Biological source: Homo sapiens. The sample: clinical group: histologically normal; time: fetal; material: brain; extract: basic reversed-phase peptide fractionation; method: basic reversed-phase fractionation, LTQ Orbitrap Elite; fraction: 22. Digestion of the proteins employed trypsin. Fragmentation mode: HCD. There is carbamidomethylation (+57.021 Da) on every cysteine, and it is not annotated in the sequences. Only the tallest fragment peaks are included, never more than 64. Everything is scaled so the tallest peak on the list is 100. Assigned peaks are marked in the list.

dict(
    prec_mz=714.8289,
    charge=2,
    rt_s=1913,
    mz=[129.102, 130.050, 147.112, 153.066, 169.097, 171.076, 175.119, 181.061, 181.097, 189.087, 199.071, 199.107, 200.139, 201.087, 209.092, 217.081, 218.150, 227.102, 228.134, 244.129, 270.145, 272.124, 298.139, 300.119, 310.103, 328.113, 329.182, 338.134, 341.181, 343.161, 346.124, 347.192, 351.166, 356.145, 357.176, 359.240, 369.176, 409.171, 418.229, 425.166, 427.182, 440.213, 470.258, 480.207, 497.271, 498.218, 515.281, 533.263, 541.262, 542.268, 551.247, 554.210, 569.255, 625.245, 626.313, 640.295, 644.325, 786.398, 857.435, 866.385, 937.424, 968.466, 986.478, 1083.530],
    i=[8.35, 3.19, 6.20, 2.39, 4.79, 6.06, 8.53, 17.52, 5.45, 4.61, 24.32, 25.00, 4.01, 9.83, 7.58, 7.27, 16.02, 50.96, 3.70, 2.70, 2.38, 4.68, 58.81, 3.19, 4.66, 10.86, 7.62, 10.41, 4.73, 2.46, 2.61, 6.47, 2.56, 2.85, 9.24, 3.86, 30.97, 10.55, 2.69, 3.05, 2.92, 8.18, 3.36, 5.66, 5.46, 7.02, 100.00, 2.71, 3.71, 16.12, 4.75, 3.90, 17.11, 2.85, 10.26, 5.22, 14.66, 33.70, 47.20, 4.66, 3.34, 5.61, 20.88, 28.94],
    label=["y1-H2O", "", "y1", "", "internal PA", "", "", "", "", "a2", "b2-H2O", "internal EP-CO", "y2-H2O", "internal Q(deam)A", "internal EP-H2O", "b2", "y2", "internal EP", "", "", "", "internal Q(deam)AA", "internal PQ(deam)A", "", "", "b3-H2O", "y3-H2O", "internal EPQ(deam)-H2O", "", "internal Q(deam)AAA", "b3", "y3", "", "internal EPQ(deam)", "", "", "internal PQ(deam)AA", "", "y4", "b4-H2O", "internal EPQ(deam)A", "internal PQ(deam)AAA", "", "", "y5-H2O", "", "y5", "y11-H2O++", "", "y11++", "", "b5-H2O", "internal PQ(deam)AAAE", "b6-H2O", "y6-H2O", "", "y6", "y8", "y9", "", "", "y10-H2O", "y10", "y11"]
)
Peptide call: ESEPQ(deam)AAAEPAEAK
Probability correct: 99%
Chemical formula: C59H93N15O26
Error: +1.1 ppm
Source protein: Brain acid soluble protein 1 (BASP1, P80723)
Observed mass: 1427.643 Da
Order not shown by the fragments: E1-S2